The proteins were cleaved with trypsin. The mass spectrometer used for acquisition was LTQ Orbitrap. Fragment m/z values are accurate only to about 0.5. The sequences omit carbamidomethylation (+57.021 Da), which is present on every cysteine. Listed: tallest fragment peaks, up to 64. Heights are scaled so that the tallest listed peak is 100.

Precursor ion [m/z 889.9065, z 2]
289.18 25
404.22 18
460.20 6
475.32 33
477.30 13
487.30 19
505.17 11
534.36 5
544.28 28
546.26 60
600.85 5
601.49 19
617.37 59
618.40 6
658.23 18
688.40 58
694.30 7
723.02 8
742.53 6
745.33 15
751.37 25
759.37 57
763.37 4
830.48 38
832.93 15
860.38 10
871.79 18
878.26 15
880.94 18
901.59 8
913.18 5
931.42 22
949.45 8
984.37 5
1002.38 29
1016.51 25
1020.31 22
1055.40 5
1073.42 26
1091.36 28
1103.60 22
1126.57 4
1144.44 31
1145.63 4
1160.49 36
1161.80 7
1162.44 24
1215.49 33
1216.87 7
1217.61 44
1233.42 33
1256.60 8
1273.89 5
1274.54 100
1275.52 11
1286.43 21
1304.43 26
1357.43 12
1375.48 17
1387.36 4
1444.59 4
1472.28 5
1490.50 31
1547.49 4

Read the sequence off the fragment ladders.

The neutral mass is 1777.798 Da for the 2+ precursor at m/z 889.9065.

From the C-terminus, the y series, with water plus one proton (19.018) as its origin:
y 289.18: +270.16 = a gap that may be N + R (this step gives no order)
y 404.22: +115.04 = D
y 475.32: +71.10 = A
y 546.26: +70.94 = A
y 617.37: +71.11 = A
y 688.40: +71.03 = A
y 759.37: +70.97 = A
y 830.48: +71.11 = A
y 901.59: +71.11 = A
y 1016.51: +114.92 = D
y 1103.60: +87.09 = S
y 1160.49: +56.89 = G
y 1217.61: +57.12 = G
y 1274.54: +56.93 = G
y 1444.59: +170.05 = a gap that may be A + V, or G + L/I (this step gives no order)
Spacing between the final y ion and MH+: 334.22 = a stretch of undetermined residues

The b-ion series, read from the N-terminus, with a start of 1.007 (one proton):
b 505.17: +504.16 = a stretch of undetermined residues
b 763.37: +258.20 = maybe E + E
b 878.26: +114.89 = D
b 949.45: +71.19 = A
b 1020.31: +70.86 = A
b 1091.36: +71.05 = A
b 1162.44: +71.08 = A
b 1233.42: +70.98 = A
b 1304.43: +71.01 = A
b 1375.48: +71.05 = A
b 1490.50: +115.02 = D
b 1547.49: +56.99 = G
From: last b ion; to: whole peptide (MH+ - H2O); difference: 213.31 = a gap that may be G + R, or N + V (this step gives no order)

Combined: [gap 334.22][gap 170.05]GGGSDAAAAAAADG[gap 213.31]. These steps give only the mass of each gap.

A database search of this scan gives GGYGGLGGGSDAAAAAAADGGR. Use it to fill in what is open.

334.22: GGYG, 334.128 by calculation
170.05: GL, 170.106 by calculation
213.31: GR, 213.123 by calculation
Its calculated mass is 1777.798 Da, and the precursor gives 1777.798.

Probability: 99%
Annotation: y(3) = 289.18, y(4) = 404.22, y(5) = 475.32, a(6) = 477.30, b(6)-H2O = 487.30, b(6) = 505.17, a(7) = 534.36, b(7)-H2O = 544.28, y(6) = 546.26, y(7) = 617.37, y(7) isotope = 618.40, b(9)-H2O = 658.23, y(8) = 688.40, y(17)++ = 694.30, y(18)++ = 723.02, b(10)-H2O = 745.33, y(19)++ = 751.37, y(9) = 759.37, b(10) = 763.37, y(10) = 830.48, y(20)++ = 832.93, b(11)-H2O = 860.38, b(11) = 878.26, parent-H2O++ = 880.94, y(11) = 901.59, b(12)-H2O = 931.42, b(12) = 949.45, b(13)-H2O = 1002.38, y(12) = 1016.51, b(13) = 1020.31, b(14)-H2O = 1073.42, b(14) = 1091.36, y(13) = 1103.60, b(15)-H2O = 1144.44, b(15)-H2O isotope = 1145.63, y(14) = 1160.49, b(15) = 1162.44, b(16)-H2O = 1215.49, y(15) = 1217.61, b(16) = 1233.42, y(16)-H2O = 1256.60, y(16) = 1274.54, y(16) isotope = 1275.52, b(17)-H2O = 1286.43, b(17) = 1304.43, b(18) = 1375.48, y(18) = 1444.59, b(19) = 1490.50, b(20) = 1547.49